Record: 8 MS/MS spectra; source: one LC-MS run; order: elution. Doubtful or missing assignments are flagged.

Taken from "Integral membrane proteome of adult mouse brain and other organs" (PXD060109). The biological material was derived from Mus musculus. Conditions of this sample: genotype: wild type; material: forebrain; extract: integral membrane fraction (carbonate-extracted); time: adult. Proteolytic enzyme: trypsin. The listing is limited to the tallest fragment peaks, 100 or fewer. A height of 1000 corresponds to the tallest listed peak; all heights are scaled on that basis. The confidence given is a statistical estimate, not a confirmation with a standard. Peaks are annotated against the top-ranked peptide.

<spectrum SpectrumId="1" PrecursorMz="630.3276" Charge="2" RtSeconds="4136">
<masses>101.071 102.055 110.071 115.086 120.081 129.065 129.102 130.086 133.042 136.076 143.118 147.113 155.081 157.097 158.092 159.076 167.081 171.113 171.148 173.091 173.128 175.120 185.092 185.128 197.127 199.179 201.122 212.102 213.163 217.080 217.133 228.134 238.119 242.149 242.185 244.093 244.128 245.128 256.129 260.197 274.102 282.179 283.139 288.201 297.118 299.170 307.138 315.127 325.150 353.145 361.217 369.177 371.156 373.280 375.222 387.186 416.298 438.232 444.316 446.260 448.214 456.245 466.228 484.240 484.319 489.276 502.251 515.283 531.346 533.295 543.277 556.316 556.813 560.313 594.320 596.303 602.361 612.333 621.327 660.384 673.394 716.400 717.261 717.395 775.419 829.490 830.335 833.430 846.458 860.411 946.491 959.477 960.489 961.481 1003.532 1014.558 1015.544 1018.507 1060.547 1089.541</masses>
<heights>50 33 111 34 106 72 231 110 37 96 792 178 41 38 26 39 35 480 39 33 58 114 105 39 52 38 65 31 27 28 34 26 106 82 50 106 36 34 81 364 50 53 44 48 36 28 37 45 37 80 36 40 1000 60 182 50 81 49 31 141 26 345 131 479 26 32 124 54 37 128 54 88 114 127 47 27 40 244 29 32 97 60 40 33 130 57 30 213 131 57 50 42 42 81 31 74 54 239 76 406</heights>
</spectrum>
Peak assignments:
143.118: a2+
171.113: b2+
1089.541: y11+
260.197: y2+
1018.507: y10+
129.102: y1-H2O+
147.113: y1+
846.458: y8+
775.419: y7+
130.086: y1-NH3+
244.093: int(AGD)
242.149: b3+
961.481: y9+
373.280: y3+
242.185: y2-H2O+
315.127: int(AGDA)
531.346: y5+
102.055: imm. E
660.384: y6+
444.316: y4+
621.327: precursor-H2O++
299.170: b4+
228.134: int(VAG)
Top candidate: AVAGDAS[+27.9949]ESALLK
Certainty: fairly high
Mods: formylation on S7
Theoretical neutral mass: 1258.6405 Da
Precursor mass error: +0.1 ppm
Explained intensity: 36%
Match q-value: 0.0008
Measured neutral mass: 1258.641 Da

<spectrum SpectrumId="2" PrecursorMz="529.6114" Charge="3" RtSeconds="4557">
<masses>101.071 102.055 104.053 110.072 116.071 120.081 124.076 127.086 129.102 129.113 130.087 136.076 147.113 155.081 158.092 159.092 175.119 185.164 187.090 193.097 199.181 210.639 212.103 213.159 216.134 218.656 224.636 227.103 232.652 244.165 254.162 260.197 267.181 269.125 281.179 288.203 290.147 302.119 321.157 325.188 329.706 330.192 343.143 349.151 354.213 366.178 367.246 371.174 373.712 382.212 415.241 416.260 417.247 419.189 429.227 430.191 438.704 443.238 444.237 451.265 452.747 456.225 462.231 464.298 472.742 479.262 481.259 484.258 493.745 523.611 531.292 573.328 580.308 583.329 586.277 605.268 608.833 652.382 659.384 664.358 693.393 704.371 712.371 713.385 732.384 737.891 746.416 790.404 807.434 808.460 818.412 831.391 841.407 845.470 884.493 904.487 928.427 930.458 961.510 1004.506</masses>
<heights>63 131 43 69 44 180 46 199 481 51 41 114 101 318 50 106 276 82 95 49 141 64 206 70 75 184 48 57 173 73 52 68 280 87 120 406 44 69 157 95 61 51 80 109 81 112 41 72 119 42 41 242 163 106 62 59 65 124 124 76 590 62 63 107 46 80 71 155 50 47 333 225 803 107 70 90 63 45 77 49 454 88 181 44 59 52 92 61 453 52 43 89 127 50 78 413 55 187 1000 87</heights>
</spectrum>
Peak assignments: no ion series assigned
Top candidate: none found
Measured neutral mass: 1585.812 Da

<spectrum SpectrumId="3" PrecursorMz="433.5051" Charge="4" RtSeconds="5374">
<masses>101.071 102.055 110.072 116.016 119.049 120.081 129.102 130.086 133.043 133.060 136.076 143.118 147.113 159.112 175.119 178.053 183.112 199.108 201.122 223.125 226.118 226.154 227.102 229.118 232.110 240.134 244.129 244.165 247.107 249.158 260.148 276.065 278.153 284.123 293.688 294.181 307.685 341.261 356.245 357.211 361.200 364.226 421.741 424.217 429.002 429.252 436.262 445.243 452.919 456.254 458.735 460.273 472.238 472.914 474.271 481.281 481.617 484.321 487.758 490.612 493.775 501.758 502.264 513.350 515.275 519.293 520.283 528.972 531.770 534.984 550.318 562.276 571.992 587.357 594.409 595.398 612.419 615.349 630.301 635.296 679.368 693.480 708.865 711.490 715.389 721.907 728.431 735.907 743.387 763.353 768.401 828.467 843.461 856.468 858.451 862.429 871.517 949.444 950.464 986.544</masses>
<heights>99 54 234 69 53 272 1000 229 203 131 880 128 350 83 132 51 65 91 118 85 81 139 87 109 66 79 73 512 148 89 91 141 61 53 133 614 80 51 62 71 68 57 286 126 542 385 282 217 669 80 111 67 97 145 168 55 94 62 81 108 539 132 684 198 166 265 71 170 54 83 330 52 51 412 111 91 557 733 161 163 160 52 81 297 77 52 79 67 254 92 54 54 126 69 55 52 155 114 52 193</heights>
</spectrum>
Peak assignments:
129.102: y1-H2O+
136.076: imm. Y
615.349: b5-NH3+
502.264: b4-NH3+
612.419: y5+
429.002: precursor-H2O++++
493.775: y8++
244.165: y2+
429.252: precursor-NH3++++
147.113: y1+
550.318: y9++
711.490: y6+
421.741: b7-H2O++
436.262: y7++
519.293: b4+
130.086: y1-NH3+
445.243: b3-NH3+
133.043: imm. C(cam)
513.350: y4+
986.544: y8+
528.972: b13+++
515.275: int(C[+57.0215]VVR)
679.368: b11-NH3++
871.517: y7+
276.065: int(DC[+57.0215])
226.154: y2-H2O+
501.758: b8-H2O++
843.461: b7-NH3+
201.122: int(ID-CO)
229.118: int(ID)
101.071: a1+
595.398: y5-NH3+
260.148: b4++
223.125: b3-NH3++
534.984: y13+++
307.685: b5-H2O++
728.431: b6-NH3+
735.907: b12-NH3++
356.245: y6++
364.226: b6-H2O++
Top candidate: QYK[+42.0470]GIIDC[+57.0215]VVRIPK
Certainty: fairly high
Mods: trimethylation on K3 and carbamidomethylation on C8
Theoretical neutral mass: 1729.9913 Da
Precursor mass error: -0.0 ppm
Explained intensity: 61%
Measured neutral mass: 1729.991 Da

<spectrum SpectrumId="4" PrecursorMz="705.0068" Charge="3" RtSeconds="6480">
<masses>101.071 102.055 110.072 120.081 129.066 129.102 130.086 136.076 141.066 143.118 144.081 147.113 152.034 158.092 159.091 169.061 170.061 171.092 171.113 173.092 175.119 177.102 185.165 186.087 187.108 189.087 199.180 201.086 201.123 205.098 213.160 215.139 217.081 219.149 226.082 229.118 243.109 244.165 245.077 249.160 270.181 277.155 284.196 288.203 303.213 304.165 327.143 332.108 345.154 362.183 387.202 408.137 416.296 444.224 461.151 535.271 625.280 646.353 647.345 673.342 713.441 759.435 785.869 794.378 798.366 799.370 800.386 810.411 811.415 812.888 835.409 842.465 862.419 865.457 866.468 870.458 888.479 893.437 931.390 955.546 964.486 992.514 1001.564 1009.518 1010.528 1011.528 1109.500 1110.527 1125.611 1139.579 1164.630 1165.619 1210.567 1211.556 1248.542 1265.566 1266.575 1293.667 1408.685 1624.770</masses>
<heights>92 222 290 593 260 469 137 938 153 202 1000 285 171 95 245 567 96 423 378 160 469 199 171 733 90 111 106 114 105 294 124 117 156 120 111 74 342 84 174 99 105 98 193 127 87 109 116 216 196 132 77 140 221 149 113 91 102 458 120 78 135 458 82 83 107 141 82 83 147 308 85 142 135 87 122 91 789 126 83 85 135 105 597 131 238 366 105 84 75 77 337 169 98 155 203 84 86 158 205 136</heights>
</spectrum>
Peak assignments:
136.076: imm. Y
888.479: y7+
186.087: b2+
1001.564: y8+
120.081: imm. F
169.061: b2-NH3+
175.119: y1+
646.353: y5+
759.435: y6+
243.109: b3+
1164.630: y9+
812.888: y13++
205.098: int(GF)
102.055: imm. E
416.296: y3+
332.108: int(SED)
1408.685: y11+
177.102: int(GF-CO)
245.077: int(ED)
1293.667: y10+
217.081: int(SE)
1624.770: y13+
862.419: y14++
647.345: y10++
461.151: int(SEDE)
189.087: int(SE-CO)
226.082: b3-NH3+
304.165: int(GFV)
201.123: int(IS[+27.9949]-CO)
249.160: int(YL-CO)
277.155: int(YL)
158.092: a2+
101.071: imm. Q
187.108: int(VS)
303.213: y2+
229.118: int(IS[+27.9949])
Top candidate: GQGFVSEDEYLEIS[+27.9949]DIKR
Certainty: fairly high
Mods: formylation on S14
Theoretical neutral mass: 2112.0011 Da
Precursor mass error: -1.2 ppm
Explained intensity: 49%
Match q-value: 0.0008
Measured neutral mass: 2111.999 Da

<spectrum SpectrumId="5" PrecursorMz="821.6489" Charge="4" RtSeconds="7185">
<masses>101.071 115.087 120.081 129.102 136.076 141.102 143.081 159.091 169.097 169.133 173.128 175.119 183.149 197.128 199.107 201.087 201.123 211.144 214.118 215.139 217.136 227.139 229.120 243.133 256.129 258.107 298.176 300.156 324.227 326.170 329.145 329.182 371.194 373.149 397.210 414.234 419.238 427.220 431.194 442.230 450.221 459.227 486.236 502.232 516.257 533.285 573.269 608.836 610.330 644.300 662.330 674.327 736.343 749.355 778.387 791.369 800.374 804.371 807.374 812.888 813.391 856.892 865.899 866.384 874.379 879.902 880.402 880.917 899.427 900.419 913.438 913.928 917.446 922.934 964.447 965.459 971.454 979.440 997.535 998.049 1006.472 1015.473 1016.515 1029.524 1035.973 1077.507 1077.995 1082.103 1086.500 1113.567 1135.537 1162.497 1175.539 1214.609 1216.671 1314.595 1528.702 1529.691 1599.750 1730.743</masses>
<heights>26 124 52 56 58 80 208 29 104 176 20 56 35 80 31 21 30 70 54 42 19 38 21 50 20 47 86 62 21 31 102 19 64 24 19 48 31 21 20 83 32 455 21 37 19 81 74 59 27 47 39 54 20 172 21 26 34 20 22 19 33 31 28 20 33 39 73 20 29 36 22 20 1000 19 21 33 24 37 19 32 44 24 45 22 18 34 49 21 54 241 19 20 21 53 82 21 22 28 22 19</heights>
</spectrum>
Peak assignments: no ion series assigned
Top candidate: unidentified
Measured neutral mass: 3282.566 Da

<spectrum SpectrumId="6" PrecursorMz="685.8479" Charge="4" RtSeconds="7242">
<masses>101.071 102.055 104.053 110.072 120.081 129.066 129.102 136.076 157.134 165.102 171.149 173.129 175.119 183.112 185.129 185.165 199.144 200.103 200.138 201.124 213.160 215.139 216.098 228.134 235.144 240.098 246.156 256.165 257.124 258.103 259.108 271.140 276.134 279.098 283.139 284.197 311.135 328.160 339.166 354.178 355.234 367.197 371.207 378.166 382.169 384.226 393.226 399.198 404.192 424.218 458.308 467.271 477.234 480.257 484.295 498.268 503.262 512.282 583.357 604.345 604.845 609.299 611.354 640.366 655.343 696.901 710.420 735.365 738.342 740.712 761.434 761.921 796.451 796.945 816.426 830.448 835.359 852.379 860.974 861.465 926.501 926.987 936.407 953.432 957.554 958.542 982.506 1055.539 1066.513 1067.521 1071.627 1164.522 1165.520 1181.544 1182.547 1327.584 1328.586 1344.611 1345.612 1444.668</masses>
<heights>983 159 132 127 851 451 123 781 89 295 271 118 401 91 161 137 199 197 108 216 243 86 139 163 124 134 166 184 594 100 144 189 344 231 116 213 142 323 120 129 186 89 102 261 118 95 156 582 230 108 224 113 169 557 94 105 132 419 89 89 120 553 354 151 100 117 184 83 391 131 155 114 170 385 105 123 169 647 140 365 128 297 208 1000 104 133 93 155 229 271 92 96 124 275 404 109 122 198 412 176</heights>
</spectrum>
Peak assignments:
101.071: imm. Q
120.081: imm. F
175.119: y1+
796.945: y14++
861.465: y15++
276.134: b2+
926.987: y16++
404.192: b3+
458.308: y4+
284.197: int(GIL)
1444.668: b12-NH3+
102.055: imm. E
1055.539: y18++
761.434: y13++
640.366: y11++
259.108: b2-NH3+
958.542: y8+
503.262: b4+
104.053: imm. M
110.072: imm. H
830.448: y7+
604.845: y10++
696.901: y12++
982.506: y17-NH3++
1071.627: y9+
Top candidate: FQQVQEQMEAEIAHLKQEN[+0.9840]GILR
Certainty: fairly high
Competing matches: FQQVQEQMEAEIAHLKQ[+0.9840]ENGILR [very low]
Mods: deamidation on N19
Theoretical neutral mass: 2739.3650 Da
Precursor mass error: -0.9 ppm
Explained intensity: 28%
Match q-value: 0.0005
Measured neutral mass: 2739.362 Da

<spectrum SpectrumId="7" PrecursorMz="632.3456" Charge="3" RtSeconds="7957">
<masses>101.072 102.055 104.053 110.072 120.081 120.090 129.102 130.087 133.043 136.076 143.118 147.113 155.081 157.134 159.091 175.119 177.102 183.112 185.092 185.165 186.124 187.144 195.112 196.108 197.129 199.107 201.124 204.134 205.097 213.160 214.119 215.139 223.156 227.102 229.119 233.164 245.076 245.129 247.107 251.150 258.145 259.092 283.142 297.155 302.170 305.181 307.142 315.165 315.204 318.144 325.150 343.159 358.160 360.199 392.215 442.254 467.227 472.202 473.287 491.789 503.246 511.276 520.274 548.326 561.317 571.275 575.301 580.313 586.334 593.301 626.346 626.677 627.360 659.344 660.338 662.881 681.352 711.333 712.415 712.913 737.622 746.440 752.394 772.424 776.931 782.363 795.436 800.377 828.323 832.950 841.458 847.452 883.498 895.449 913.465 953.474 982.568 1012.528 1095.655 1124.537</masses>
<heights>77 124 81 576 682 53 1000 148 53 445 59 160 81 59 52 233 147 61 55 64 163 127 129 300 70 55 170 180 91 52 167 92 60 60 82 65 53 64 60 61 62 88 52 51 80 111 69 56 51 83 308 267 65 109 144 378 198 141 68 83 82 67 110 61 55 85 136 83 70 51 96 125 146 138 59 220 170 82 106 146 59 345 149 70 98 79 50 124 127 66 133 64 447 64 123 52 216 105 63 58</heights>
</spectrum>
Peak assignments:
129.102: y1-H2O+
110.072: imm. H
883.498: y8+
442.254: y8++
746.440: y7+
325.150: b3-H2O+
196.108: b2-H2O+
343.159: b3+
662.881: y13++
982.568: y9+
204.134: y2+
201.124: int(EV-CO)
214.119: b2+
186.124: a2+
147.113: y1+
130.087: y1-NH3+
712.913: y14++ isotope
627.360: y12++
392.215: y4+
472.202: b4+
575.301: b11++
841.458: y16++
626.677: precursor-NH3+++
102.055: imm. E
800.377: b8+
913.465: b9+
305.181: y3+
520.274: y5+
712.415: y14++
1012.528: b10+
776.931: y15++
626.346: precursor-H2O+++
259.092: int(EE)
571.275: b5+
491.789: y9++
229.119: int(EV)
711.333: b7-H2O+
503.246: y5-NH3+
782.363: b8-H2O+
101.072: imm. Q
832.950: y16-NH3++
358.160: int(EEV)
185.165: int(LV-CO)
895.449: b9-H2O+
1095.655: y10+
258.145: int(KE)
251.150: int(HI)
548.326: y10++
223.156: int(HI-CO)
315.165: a3+
213.160: int(LV)
Top candidate: [+27.9949]-GKEEVASALVHILQSTGK
Certainty: fairly high
Mods: formylation on the N-terminus
Theoretical neutral mass: 1894.0160 Da
Precursor mass error: -0.5 ppm
Explained intensity: 62%
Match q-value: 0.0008
Measured neutral mass: 1894.015 Da

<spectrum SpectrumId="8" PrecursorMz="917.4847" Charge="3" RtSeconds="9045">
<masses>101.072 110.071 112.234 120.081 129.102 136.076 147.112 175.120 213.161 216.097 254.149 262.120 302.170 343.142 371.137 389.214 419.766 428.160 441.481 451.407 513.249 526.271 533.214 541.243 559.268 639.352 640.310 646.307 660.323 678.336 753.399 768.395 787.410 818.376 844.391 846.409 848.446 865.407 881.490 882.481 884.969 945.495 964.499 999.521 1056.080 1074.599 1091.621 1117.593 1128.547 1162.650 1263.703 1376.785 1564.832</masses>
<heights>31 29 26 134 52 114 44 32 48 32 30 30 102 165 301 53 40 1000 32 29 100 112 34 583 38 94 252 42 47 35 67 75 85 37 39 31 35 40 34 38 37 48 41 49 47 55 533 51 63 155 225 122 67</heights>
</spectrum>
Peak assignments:
428.160: b5+
541.243: b6+
1091.621: y9+
371.137: b4+
640.310: b7+
1263.703: y11+
343.142: a4+
1162.650: y10+
120.081: imm. F
1376.785: y12+
526.271: y4+
513.249: a6+
639.352: y5+
768.395: y6+
753.399: b8+
1564.832: y14+
1074.599: y9-NH3+
389.214: y3+
129.102: y1-H2O+
999.521: y19++
213.161: int(LV)
1056.080: y20++
147.112: y1+
964.499: b11-H2O+
884.969: y16++
881.490: y7+
216.097: int(SAG)
101.072: imm. Q
262.120: int(GFG)
110.071: imm. H
Top candidate: C[+39.9949]GGLGLVLASAGFGMLTAPIIELHNQK
Certainty: medium
Measured neutral mass: 2749.432 Da